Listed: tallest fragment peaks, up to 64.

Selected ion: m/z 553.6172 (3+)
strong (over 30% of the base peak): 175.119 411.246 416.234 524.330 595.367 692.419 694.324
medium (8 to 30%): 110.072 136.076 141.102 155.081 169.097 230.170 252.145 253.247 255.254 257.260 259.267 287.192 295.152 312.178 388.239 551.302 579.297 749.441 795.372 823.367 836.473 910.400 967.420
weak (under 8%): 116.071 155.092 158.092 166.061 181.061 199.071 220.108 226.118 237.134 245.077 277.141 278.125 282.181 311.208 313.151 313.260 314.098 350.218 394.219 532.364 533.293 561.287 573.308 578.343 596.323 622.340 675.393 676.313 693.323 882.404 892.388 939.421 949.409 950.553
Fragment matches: 175.119 [y1 +R], 312.178 [y2 +H], 411.246 [y3 +V], 524.330 [y4 +I], 595.367 [y5 +A], 692.419 [y6 +P], 749.441 [y7 +G], 836.473 [y8 +S], 287.192 [b1 +[+229.1629]-G], 416.234 [b2 +E], 579.297 [b3 +Y], 694.324 [b4 +D], 823.367 [b5 +E], 910.400 [b6 +S], 967.420 [b7 +G], 158.092 [y1-17], 295.152 [y2-17], 394.219 [y3-17], 578.343 [y5-17], 675.393 [y6-17], 561.287 [b3-18], 676.313 [b4-18], 892.388 [b6-18], 949.409 [b7-18], 388.239 [a2], 551.302 [a3], 795.372 [a5], 882.404 [a6], 939.421 [a7], 141.102 [PA-28 internal], 155.081 [GP internal], 169.097 [PA internal], 226.118 [GPA internal], 237.134 [VH internal], 245.077 [DE internal], 282.181 [PAI internal], 313.151 [SGPA internal], 350.218 [IVH internal], 110.072 [H immonium], 136.076 [Y immonium], 230.170 [whole tag]
Potential peptides:
- [+229.1629]-GEYDESGPAIVHR	99%
Modifications: a TMT 6/10/11-plex tag on the N-terminus
Molecular formula: C69[13C]4H112N19[15N]O24
Precursor error: +2.1 ppm
Backbone bonds with an ion: 12 of 12
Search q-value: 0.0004
Source protein: Actin (KIW84_015779, A0A9D5BRJ8)
Protein's organism: Pisum sativum
Order not fixed by the main ion series: none

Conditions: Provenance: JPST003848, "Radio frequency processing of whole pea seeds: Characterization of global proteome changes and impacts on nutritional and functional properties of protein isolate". The origin of the sample is Lathyrus oleraceus subsp. oleraceus. Sample conditions: material: seed protein isolate. For digestion, trypsin was used. Instrument used: Q Exactive.